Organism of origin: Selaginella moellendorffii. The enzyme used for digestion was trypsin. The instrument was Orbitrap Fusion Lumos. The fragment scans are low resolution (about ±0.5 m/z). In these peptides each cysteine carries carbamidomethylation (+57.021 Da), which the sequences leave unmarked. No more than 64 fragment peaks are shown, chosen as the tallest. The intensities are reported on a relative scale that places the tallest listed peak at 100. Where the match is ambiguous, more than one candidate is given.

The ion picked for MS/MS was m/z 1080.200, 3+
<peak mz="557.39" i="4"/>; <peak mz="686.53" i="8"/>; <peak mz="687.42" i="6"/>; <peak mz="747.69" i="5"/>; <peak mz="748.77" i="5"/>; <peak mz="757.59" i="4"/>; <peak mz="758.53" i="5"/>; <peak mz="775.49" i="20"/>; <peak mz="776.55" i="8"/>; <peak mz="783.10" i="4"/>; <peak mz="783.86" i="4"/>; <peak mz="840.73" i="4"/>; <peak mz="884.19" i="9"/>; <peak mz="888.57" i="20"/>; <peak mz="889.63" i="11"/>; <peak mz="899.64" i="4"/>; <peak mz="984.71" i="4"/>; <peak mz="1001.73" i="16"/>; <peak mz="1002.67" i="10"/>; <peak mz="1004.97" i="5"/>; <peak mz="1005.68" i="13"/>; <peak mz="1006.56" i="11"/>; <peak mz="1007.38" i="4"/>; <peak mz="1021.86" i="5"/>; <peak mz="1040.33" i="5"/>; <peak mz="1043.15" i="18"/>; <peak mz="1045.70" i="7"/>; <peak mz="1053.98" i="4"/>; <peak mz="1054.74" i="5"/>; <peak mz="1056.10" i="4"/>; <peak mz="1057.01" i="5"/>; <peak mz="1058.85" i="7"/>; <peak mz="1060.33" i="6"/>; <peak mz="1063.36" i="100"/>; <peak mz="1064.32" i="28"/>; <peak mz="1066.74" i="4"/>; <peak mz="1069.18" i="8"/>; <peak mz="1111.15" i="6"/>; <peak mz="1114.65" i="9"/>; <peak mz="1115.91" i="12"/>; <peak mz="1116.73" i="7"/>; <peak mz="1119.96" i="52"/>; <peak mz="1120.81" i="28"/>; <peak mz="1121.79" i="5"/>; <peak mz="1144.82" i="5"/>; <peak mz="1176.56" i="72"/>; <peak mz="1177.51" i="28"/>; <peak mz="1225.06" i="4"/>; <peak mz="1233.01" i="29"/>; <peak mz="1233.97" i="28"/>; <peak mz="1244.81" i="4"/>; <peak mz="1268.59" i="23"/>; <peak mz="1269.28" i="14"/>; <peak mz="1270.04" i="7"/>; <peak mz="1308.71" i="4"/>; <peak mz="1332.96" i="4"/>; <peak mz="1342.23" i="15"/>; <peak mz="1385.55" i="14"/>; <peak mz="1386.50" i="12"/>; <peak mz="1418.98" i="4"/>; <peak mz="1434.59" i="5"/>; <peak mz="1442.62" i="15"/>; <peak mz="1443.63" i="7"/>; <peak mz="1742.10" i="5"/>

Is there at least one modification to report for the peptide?
Yes, the peptide carries acetylation on the N-terminus.

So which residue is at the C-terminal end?
That is lysine (K).

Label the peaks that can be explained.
{"b5": 557.39, "b6-H2O": 686.53, "y15++": 747.69, "b7-H2O": 757.59, "b7": 775.49, "b7 isotope": 776.55, "y16++": 783.10, "y17++": 840.73, "y18++": 884.19, "b8": 888.57, "b8 isotope": 889.63, "b9": 1001.73, "b9 isotope": 1002.67, "y20++": 1005.68, "y21++": 1063.36, "b10": 1114.65, "y22++": 1119.96, "y23++": 1176.56, "y24++": 1233.01, "y25++": 1268.59, "y27++": 1385.55, "y28++": 1442.62}

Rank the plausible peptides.
(ac)-ANQNSFALLIDNESDAPTLIAHAAAAATEEK (0.99)

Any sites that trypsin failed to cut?
None were missed.